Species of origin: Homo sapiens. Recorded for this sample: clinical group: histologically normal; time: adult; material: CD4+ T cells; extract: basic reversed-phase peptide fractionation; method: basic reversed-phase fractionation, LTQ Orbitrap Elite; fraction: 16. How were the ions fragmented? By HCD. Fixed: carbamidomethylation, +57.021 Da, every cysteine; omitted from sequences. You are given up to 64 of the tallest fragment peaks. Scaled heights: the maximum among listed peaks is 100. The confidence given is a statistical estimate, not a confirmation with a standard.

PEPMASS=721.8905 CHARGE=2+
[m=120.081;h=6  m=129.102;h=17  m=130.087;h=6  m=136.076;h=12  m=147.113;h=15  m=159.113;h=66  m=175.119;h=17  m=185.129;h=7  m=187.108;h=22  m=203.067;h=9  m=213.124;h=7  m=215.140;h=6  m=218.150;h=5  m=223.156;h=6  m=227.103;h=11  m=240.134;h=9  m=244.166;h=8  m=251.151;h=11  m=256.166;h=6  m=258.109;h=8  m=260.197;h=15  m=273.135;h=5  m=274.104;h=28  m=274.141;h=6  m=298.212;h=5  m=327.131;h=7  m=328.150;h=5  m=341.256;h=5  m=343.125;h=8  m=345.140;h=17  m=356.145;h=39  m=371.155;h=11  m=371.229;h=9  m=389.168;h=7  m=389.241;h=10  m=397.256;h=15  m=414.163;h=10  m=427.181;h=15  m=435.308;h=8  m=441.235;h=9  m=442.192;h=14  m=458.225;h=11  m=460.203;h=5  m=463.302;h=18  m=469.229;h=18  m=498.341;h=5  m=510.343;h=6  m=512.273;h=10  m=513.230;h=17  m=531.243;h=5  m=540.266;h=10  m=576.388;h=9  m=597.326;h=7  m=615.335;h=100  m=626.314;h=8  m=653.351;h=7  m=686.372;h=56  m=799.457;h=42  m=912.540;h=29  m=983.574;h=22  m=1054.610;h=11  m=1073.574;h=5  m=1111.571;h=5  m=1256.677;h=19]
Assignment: SVSDAALLAPEEIK
Conf.: 99%
Formula: C63H107N15O23
Mass error: +0.0 ppm
Cleavages seen: 11 of 13
Protein match: U3 small nucleolar ribonucleoprotein protein MPP10 (MPHOSPH10, O00566)
Organism: Homo sapiens
Peak assignments: 129.102 y1-H2O; 130.087 y1-NH3; 147.113 y1; 159.113 a2; 185.129 int(AL); 187.108 b2; 203.067 int(SD); 227.103 int(PE); 256.166 int(AAL); 258.109 int(DAA); 260.197 y2; 274.104 int(SDA); 274.141 b3; 298.212 int(ALL); 345.140 int(SDAA); 356.145 int(PEE); 371.155 b4-H2O; 371.229 y3-H2O; 389.168 b4; 389.241 y3; 427.181 int(APEE); 442.192 b5-H2O; 460.203 b5; 469.229 int(PEEI); 513.230 b6-H2O; 531.243 b6; 597.326 y5-H2O; 615.335 y5; 626.314 b7-H2O; 686.372 y6; 799.457 y7; 912.540 y8; 983.574 y9; 1054.610 y10; 1256.677 y12